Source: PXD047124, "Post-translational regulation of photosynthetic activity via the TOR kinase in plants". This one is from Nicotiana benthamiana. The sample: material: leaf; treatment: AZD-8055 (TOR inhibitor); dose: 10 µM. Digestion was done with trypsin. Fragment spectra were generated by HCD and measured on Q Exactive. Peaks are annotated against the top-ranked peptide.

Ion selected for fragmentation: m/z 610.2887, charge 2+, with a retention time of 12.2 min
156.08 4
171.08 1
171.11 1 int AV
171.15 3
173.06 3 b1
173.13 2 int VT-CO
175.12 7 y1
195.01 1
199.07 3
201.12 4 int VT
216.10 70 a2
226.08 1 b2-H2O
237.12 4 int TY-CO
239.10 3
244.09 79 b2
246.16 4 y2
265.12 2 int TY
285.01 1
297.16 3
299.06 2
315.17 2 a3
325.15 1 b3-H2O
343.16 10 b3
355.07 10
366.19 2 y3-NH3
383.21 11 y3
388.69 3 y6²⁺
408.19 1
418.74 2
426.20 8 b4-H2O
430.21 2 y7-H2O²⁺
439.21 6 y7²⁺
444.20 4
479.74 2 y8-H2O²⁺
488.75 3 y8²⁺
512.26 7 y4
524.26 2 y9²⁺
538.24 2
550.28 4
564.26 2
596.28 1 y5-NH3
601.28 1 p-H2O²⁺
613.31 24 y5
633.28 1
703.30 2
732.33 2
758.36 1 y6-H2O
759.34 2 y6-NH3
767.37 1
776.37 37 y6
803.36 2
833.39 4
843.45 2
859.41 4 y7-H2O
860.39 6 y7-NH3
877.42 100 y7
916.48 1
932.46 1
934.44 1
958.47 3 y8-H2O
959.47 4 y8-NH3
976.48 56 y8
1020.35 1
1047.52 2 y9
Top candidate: (cam)-DAVTYTEHAR
Assignment confidence: tentative, 60%
Next best: D(cam)AVTYTEHAR [doubtful, 30%]
Too few site-determining ions to place the modification firmly.